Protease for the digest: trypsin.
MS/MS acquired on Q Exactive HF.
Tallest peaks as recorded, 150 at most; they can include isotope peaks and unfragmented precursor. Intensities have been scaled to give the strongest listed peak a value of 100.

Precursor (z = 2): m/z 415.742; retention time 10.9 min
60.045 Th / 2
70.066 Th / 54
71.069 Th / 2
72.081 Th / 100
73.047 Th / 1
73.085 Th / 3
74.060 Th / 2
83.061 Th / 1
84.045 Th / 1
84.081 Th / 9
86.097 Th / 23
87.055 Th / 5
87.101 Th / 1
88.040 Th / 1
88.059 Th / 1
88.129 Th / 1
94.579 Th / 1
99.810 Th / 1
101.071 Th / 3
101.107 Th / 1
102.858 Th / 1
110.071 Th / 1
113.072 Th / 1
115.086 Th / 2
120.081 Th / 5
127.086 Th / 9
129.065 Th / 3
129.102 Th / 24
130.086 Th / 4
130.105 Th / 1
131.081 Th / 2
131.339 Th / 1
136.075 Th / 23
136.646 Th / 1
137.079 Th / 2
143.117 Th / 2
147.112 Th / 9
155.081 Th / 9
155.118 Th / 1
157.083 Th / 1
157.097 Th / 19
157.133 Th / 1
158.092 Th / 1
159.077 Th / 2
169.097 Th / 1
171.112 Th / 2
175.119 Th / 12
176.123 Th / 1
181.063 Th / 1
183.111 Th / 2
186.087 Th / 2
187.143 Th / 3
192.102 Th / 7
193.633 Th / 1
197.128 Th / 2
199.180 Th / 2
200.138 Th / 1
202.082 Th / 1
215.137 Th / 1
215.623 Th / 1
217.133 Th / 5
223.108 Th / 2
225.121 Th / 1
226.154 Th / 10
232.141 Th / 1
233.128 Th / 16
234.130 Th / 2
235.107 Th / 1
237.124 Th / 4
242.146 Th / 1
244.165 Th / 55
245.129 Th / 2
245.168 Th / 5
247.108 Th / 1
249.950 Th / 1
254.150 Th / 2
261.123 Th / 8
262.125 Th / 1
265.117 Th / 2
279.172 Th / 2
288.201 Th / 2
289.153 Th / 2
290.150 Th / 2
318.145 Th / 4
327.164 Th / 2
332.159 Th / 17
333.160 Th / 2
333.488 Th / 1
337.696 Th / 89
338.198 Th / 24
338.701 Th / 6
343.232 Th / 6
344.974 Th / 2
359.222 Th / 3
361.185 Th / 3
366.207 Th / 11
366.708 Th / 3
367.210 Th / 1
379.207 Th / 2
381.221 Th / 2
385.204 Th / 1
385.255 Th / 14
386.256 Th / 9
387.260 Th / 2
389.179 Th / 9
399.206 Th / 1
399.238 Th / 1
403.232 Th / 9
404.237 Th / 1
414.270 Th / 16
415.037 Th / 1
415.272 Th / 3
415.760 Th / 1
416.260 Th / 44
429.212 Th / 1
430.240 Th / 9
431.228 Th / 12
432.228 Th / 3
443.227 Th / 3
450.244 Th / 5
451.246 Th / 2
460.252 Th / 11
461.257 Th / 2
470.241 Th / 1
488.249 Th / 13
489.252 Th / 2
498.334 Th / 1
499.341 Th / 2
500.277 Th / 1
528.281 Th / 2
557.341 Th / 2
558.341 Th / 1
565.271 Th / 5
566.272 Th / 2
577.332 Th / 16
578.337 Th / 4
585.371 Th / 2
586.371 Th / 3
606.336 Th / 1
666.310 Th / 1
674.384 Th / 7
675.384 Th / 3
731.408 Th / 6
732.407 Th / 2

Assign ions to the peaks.
y(1) +K: 147.112
y(2) +P: 244.165
y(3) +V: 343.232
y(5) +YA: 577.332
y(6) +P: 674.384
y(6)^2: 337.696
y(7) +G: 731.408
y(7)^2: 366.207
b(2) +VG: 157.097
b(3) +P: 254.150
b(5) +YA: 488.249
y(1)-17: 130.086
b(5)-18: 470.241
a(2): 129.102
a(3): 226.154
a(5): 460.252
int(GP-28): 127.086
int(AV-28): 143.117
int(GP): 155.081
int(AV): 171.112
int(VP): 197.128
int(PY-28): 233.128
int(YA): 235.107
int(PY): 261.123
int(GPY): 318.145
int(PYA): 332.159
int(GPYA): 389.179
int(PYAV): 431.228
int(PYAVP): 528.281
Imm-P: 70.066
Imm-V: 72.081
Imm-K-17: 84.081
Imm-K: 101.107
Imm-Y: 136.075
Imm-P+i: 71.069
Imm-V+i: 73.085
a(2)+i: 130.105
Imm-Y+i: 137.079
int(PY-28)+i: 234.130
y(2)+i: 245.168
int(PY)+i: 262.125
int(PYA)+i: 333.160
y(6)^2+i: 338.198
y(6)^2+2i: 338.701
y(7)^2+i: 366.708
y(7)^2+2i: 367.210
int(PYAV)+i: 432.228
a(5)+i: 461.257
b(5)+i: 489.252
y(5)+i: 578.337
y(6)+i: 675.384
y(7)+i: 732.407

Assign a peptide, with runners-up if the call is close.
VGPYAVPK - firm, 98%

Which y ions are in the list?
y1, y2, y3, y5, y6 and y7.